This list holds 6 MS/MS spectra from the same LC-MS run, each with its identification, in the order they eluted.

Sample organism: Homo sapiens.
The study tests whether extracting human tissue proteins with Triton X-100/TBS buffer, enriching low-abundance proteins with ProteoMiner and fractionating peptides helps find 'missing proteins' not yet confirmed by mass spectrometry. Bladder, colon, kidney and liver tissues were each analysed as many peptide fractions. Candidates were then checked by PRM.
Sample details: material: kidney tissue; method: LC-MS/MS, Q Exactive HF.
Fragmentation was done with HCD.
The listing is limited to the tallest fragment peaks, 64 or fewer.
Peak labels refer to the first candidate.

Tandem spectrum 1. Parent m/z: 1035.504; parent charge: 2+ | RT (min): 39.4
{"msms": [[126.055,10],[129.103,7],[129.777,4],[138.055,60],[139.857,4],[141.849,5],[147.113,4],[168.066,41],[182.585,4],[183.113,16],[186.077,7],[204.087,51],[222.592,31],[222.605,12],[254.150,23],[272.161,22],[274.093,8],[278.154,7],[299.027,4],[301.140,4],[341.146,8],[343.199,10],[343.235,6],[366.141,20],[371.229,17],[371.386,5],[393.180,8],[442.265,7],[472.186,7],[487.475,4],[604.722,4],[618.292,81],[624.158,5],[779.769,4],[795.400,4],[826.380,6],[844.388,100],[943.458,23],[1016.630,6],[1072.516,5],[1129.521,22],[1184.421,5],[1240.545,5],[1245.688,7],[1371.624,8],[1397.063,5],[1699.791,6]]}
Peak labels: 147.113 (y1), 278.154 (y2), 393.180 (y3), 618.292 (y5), 844.388 (y7), 943.458 (y8), 1129.521 (y10), 1371.624 (y12), 272.161 (b3), 371.229 (b4), 442.265 (b5), 129.103 (y1-H2O), 826.380 (y7-H2O), 1240.545 (y11-NH3), 183.113 (b2-H2O), 254.150 (b3-H2O), 795.400 (b8-NH3), 343.235 (a4), 341.146 (PQD internal), 343.199 (TAVA internal), 472.186 (PQDM internal)
Candidate: VTAVAQQNQGEVPEPQDMK picked at isotope +1, strong, 90%
Formula: C86H141N25O32S; Order not fixed by the main ion series: V1-A3, N8-Q9, G10-E11, P13-E14, P15-Q16

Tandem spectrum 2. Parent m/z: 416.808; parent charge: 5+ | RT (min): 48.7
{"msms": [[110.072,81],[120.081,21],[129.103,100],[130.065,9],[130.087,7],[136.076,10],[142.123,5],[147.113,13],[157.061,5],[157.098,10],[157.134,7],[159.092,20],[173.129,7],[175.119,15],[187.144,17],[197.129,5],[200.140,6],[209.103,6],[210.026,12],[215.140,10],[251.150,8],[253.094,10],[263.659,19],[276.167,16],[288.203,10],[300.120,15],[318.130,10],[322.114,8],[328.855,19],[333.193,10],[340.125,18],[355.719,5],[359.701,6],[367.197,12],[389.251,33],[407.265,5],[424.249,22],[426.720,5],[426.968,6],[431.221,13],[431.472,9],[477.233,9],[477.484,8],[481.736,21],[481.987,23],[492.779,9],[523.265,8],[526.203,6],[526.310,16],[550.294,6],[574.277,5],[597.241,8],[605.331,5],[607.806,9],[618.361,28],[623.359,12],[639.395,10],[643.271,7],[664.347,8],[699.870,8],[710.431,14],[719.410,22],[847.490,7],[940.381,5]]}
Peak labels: 175.119 (y1), 276.167 (y2), 389.251 (y3), 526.310 (y4), 263.659 (y4++), 639.395 (y5), 710.431 (y6), 355.719 (y6++), 847.490 (y7), 424.249 (y7++), 492.779 (y8++), 328.855 (y8+++), 550.294 (y9++), 367.197 (y9+++), 607.806 (y10++), 664.347 (y11++), 699.870 (y12++), 157.098 (b2), 129.103 (a2), 187.144 (LT-CO internal), 197.129 (LT-H2O internal), 209.103 (HA internal), 215.140 (LT internal), 251.150 (LH internal), 253.094 (DH internal), 322.114 (SDH-H2O internal), 340.125 (SDH internal), 526.203 (SDHW internal), 110.072 (H immonium), 159.092 (W immonium)
Candidate: GVSDHWALDDHHALHLTR, very strong, 99%
Formula: C91H134N30O27; Order not fixed by the main ion series: G1-V2, S3-W6

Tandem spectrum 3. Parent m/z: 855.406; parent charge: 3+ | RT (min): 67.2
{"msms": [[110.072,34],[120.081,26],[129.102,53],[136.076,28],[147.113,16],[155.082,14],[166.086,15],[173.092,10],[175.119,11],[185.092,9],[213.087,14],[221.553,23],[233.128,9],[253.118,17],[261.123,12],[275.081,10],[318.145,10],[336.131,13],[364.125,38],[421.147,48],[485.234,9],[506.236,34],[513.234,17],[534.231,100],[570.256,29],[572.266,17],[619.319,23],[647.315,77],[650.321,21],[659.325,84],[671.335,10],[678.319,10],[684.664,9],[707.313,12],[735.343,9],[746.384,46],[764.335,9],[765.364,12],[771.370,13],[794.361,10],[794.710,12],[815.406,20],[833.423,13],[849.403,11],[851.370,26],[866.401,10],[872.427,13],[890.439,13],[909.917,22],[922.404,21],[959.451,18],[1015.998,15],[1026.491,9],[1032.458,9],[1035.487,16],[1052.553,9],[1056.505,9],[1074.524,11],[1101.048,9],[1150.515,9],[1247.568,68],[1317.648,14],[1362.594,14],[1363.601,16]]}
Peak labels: 166.086 (y1), 253.118 (y2), 513.234 (y4), 570.256 (y5), 707.313 (y6), 764.335 (y7), 851.370 (y8), 922.404 (y9), 1035.487 (y10), 1150.515 (y11), 1247.568 (y12), 1362.594 (y13), 866.401 (y17++), 909.917 (y18++), 959.451 (y19++), 1015.998 (y20++), 1101.048 (y22++), 364.125 (b3), 421.147 (b4), 534.231 (b5), 647.315 (b6), 746.384 (b7), 890.439 (b9), 1074.524 (b11), 1317.648 (b13), 659.325 (b13++), 765.364 (b15++), 1026.491 (b21++), 815.406 (b8-H2O), 872.427 (b9-H2O), 1056.505 (b11-H2O), 650.321 (b13-H2O++), 336.131 (a3), 506.236 (a5), 619.319 (a6), 849.403 (prec-H2O+++), 155.082 (GP internal), 185.092 (PS internal), 213.087 (DP internal), 233.128 (PY-CO internal), 261.123 (PY internal), 318.145 (GPY internal), 110.072 (H immonium), 120.081 (F immonium), 136.076 (Y immonium), 1363.601 (y13 M+1)
Candidate: [Gln->pyro-Glu]-QDHGLIVSGPSKDPDLASGHGPYSF, very strong, 99%
Formula: C114H166N30O38; Order not fixed by the main ion series: Q1-H3, P10-S11, P22-Y23

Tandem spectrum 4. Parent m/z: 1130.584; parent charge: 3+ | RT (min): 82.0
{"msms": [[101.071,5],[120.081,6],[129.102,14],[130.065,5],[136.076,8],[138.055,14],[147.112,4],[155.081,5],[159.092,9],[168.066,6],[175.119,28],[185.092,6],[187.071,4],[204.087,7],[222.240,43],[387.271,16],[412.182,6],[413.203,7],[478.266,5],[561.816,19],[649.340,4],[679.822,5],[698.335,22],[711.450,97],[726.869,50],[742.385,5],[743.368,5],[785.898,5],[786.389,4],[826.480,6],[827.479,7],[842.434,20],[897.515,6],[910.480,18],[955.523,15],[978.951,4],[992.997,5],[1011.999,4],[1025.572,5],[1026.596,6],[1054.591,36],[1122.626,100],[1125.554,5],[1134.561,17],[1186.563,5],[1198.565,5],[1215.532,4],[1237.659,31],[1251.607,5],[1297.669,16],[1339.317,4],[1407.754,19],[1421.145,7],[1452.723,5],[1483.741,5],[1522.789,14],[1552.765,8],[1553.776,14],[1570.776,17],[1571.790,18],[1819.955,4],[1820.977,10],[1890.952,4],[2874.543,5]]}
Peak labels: 175.119 (y1), 387.271 (y3), 711.450 (y6), 826.480 (y7), 897.515 (y8), 1025.572 (y9), 1122.626 (y10), 561.816 (y10++), 1237.659 (y11), 1407.754 (y13), 1522.789 (y14), 1819.955 (y17), 910.480 (y17++), 743.368 (b6), 842.434 (b7), 955.523 (b8), 478.266 (b8++), 1054.591 (b9), 1297.669 (b12), 649.340 (b12++), 1483.741 (b13), 742.385 (b13++), 1570.776 (b14), 785.898 (b14++), 1134.561 (b21++), 413.203 (b7-NH3++), 1552.765 (b14-H2O), 1553.776 (b14-NH3), 1011.999 (b19-NH3++), 1125.554 (b21-H2O++), 1026.596 (a9), 185.092 (SP internal), 187.071 (GE internal), 412.182 (DPQA internal), 101.071 (Q immonium), 159.092 (W immonium), 1571.790 (b14 M+1)
Candidate: RKEEEAVLVGGEWSPSLDGLDPQADPQVLVR, very strong, 99%
Formula: C148H237N41O50; Order not fixed by the main ion series: R1-A6, G10-E12, P15-L17, G19-L20, P26-V28, L29-V30

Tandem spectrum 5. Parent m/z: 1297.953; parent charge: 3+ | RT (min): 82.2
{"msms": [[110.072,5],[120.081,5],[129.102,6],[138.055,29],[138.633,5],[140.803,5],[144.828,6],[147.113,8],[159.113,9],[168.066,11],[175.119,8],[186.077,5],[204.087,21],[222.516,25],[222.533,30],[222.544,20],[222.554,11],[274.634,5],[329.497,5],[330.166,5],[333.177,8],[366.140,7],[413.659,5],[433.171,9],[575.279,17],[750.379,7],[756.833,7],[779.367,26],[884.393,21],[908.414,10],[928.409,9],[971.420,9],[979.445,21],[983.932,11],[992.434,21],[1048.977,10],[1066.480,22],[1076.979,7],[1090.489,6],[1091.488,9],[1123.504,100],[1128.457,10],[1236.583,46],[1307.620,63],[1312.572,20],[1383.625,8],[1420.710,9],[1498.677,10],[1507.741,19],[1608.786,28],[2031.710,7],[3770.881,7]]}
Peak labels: 147.113 (y1), 333.177 (y3), 575.279 (y5), 779.367 (y7), 908.414 (y8), 979.445 (y9), 1066.480 (y10), 1123.504 (y11), 1236.583 (y12), 1307.620 (y13), 1420.710 (y14), 1507.741 (y15), 1608.786 (y16), 971.420 (b10), 1498.677 (b15), 129.102 (y1-H2O), 1076.979 (b21-NH3++), 159.113 (a2), 433.171 (PGYD internal), 110.072 (H immonium), 120.081 (F immonium)
Candidate: SVPGYDASGHVEDLAAEQNTQITSIAIGSAEGFNQADK picked at isotope +1, strong, 90%
Formula: C165H256N46O63; Order not fixed by the main ion series: S1-H10, V11-A15, A16-I22, G32-F33, N34-Q35, A36-D37

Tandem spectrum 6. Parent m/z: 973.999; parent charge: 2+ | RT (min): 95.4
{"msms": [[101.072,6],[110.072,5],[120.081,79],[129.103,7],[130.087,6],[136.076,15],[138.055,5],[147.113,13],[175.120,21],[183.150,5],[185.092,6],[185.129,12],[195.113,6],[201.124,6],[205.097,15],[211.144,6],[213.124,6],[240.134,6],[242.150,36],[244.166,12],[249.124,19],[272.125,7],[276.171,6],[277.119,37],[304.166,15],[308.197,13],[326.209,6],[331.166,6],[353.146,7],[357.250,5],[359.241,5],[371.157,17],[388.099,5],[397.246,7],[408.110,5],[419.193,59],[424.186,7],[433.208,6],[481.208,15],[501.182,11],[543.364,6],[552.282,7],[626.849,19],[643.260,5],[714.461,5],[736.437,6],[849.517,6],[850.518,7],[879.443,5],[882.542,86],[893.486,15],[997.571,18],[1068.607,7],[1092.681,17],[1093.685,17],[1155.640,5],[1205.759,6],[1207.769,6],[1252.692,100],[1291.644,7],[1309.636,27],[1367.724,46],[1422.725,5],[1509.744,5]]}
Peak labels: 175.120 (y1), 359.241 (y3), 543.364 (y5), 882.542 (y8), 997.571 (y9), 1068.607 (y10), 1155.640 (y11), 1252.692 (y12), 626.849 (y12++), 1367.724 (y13), 277.119 (b2), 424.186 (b3), 481.208 (b4), 249.124 (a2), 185.092 (PS internal), 185.129 (LA internal), 205.097 (FG internal), 272.125 (GVD internal), 304.166 (FGV internal), 371.157 (DPSA internal), 419.193 (FGVD internal), 433.208 (EFGV internal), 120.081 (F immonium)
Candidate: FEFGVDPSADPELALALR, very strong, 99%
Formula: C89H135N21O28; Order not fixed by the main ion series: F1-E2, P11-L13, A14-L15, A16-L17